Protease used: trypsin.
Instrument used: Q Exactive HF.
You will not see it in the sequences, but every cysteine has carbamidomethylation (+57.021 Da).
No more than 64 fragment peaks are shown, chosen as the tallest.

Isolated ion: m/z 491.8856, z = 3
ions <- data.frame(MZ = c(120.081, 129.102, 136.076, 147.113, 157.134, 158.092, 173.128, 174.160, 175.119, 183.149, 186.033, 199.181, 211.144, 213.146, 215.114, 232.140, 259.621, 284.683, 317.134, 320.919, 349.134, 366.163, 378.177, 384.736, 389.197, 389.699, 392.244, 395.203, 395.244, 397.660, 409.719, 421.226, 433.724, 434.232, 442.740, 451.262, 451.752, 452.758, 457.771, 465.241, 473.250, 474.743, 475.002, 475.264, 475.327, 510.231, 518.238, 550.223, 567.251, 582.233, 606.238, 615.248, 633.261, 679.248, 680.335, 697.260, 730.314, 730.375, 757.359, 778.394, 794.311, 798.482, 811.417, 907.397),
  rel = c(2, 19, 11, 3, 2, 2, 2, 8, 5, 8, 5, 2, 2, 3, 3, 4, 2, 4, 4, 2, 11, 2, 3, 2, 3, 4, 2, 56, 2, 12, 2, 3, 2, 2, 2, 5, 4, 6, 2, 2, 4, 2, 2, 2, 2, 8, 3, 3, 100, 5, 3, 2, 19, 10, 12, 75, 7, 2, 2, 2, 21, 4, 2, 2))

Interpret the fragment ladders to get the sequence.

The precursor is at m/z 491.8856, its charge is 3+, and its neutral mass is 1472.635 Da.

y series (read from the C-terminus; start 19.018, water plus a proton):
y1 175.119: +156.101 = R
y2 232.140: +57.021 = G
y3 395.203: +163.063 = Y
y4 510.231: +115.028 = D
y5 567.251: +57.020 = G
y6 680.335: +113.084 = L/I
The last y ion falls 793.31 short of MH+, which corresponds to a gap, left open

The b ladder begins at 1.007 (a proton) and is read from the N-terminus:
b 582.233: +581.226 = a gap, left open
b 697.260: +115.027 = D
b 794.311: +97.051 = P
b 907.397: +113.086 = L/I

So far the sequence reads {581.226}DPLGDYGR, with masses in place of the unread parts. Any L could be I.

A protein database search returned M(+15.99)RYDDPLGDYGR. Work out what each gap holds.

The gap of 581.226 is M(+15.99)RYD, calculated 581.227.
Whole peptide: calculated 1472.635 Da, measured 1472.635.

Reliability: 99%
Assignments:
175.119 → y1
232.140 → y2
395.203 → y3
510.231 → y4
567.251 → y5
680.335 → y6
389.197 → y7++
582.233 → b4
697.260 → b5
349.134 → b5++
794.311 → b6
397.660 → b6++
907.397 → b7
158.092 → y1-NH3
215.114 → y2-NH3
378.177 → y3-NH3
550.223 → y5-NH3
518.238 → b4-CH4SO
633.261 → b5-CH4SO
679.248 → b5-H2O
730.314 → b6-CH4SO
183.149 → internal-PL-CO
211.144 → internal-PL
136.076 → imm. Y